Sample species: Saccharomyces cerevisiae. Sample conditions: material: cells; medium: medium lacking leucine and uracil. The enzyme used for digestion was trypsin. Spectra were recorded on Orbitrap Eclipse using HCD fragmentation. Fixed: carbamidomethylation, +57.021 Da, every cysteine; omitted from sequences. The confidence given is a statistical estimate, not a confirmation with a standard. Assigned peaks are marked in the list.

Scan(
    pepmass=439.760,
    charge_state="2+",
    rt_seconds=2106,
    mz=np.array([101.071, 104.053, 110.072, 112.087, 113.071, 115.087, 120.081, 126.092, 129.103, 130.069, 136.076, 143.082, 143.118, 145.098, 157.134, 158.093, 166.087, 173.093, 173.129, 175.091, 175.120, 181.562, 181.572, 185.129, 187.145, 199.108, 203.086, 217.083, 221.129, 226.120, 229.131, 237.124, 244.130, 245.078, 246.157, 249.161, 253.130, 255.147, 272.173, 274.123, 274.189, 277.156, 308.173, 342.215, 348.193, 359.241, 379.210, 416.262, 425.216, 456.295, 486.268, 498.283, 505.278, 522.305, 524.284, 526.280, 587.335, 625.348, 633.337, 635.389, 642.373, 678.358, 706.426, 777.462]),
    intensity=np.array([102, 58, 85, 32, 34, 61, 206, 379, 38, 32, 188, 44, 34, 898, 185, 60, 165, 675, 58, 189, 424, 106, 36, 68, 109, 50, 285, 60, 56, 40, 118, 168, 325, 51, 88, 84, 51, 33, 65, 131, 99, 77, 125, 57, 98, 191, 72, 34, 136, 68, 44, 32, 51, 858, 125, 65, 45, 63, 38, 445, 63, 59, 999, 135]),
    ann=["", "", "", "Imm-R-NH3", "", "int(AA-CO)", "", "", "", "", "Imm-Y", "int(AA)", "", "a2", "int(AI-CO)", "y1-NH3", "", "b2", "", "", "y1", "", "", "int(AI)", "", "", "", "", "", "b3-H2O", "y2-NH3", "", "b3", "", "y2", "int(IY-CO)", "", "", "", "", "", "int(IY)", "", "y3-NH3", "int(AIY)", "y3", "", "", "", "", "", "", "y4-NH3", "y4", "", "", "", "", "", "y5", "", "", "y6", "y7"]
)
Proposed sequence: TAAIYLAR (99%)
Chemical formula: C40H67N11O11 | Monoisotopic mass: 877.5022 Da | Backbone bonds with an ion: 7 of 7 | Precursor neutral mass: 877.505 Da | Peptide ends: one end was not made by the enzyme | Residues the ladder does not order: none